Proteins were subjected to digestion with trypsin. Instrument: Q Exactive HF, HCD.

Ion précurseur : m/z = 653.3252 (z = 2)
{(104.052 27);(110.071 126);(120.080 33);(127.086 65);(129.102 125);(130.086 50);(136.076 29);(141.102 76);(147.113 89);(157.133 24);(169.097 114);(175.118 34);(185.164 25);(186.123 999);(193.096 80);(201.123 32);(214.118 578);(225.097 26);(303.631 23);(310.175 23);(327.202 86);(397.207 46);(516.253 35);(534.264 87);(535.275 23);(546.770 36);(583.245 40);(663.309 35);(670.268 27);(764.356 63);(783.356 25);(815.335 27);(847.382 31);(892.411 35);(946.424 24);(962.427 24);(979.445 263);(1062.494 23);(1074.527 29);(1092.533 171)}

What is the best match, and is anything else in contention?
NVISQTEHSYK 99%

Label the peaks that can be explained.
110.071	immonium H
129.102	y1-H2O
130.086	y1-NH3
136.076	immonium Y
147.113	y1
186.123	a2
201.123	int. IS
214.118	b2
225.097	int. HS
310.175	y2
327.202	b3
397.207	y3
516.253	y4-H2O
534.264	y4
546.770	y9²⁺
663.309	y5
764.356	y6
892.411	y7
962.427	y8-NH3
979.445	y8
1074.527	y9-H2O
1092.533	y9

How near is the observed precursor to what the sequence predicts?
m/z calculated: 653.3253. Resulting error: -0.2 ppm.